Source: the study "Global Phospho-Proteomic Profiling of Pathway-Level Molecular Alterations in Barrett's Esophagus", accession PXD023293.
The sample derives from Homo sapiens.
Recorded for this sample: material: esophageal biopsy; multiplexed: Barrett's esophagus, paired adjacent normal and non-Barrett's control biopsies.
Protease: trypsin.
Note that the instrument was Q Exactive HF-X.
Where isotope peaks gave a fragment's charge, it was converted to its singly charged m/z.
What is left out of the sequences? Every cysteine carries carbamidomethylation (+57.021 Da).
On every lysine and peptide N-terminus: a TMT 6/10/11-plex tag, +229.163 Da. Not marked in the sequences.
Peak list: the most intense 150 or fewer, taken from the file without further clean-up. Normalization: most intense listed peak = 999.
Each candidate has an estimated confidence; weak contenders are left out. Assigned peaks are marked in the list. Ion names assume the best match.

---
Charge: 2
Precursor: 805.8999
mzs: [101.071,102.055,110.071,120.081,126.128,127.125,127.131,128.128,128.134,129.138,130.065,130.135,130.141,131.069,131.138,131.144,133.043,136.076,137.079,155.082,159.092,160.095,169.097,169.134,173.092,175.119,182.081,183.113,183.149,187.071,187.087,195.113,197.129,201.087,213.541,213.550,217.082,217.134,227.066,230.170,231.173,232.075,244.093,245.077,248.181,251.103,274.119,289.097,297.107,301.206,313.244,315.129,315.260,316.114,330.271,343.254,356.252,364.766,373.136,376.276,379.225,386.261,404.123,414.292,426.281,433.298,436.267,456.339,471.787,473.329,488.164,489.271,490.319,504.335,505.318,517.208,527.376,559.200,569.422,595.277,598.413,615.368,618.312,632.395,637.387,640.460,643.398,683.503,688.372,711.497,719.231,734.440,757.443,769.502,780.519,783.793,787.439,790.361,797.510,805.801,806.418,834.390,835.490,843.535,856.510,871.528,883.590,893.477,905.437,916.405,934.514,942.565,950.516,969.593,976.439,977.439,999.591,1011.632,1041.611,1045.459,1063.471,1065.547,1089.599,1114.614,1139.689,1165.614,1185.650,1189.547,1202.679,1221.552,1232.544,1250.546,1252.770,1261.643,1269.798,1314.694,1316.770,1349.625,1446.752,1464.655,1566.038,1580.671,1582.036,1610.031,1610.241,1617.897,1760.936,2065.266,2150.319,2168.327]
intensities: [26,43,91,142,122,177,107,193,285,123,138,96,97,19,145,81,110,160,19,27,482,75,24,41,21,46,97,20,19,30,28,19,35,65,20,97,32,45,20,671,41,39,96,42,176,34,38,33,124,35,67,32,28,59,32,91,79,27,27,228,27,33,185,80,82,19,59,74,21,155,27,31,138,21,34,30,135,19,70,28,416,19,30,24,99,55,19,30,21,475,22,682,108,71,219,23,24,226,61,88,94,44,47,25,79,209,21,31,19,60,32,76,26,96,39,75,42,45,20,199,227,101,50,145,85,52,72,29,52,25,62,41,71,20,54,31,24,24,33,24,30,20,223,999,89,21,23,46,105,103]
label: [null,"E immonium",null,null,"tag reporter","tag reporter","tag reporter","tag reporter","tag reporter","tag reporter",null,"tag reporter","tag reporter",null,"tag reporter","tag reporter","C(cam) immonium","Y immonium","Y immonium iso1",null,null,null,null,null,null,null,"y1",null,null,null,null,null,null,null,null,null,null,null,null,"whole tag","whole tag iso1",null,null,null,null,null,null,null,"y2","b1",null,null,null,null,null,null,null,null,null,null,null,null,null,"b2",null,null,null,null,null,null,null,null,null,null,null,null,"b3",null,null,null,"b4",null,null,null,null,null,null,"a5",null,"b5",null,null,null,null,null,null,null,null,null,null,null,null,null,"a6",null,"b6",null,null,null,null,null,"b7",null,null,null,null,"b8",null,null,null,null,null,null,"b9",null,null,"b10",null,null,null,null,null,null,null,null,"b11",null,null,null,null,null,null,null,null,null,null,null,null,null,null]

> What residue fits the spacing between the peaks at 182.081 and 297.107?
The residue mass of aspartate (D) is 115.027, which matches the gap of 115.026.

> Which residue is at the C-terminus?
Tyrosine, i.e. Y.

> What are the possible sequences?
ALLAICAGDAEDY
ID confidence: very high, 99%

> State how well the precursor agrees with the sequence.
The mass error is -0.5 ppm, as the calculated m/z is 805.9003.

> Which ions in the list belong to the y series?
y1 and y2.

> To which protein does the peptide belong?
Annexin A10 (ANXA10, Q9UJ72), residues 312 to 324.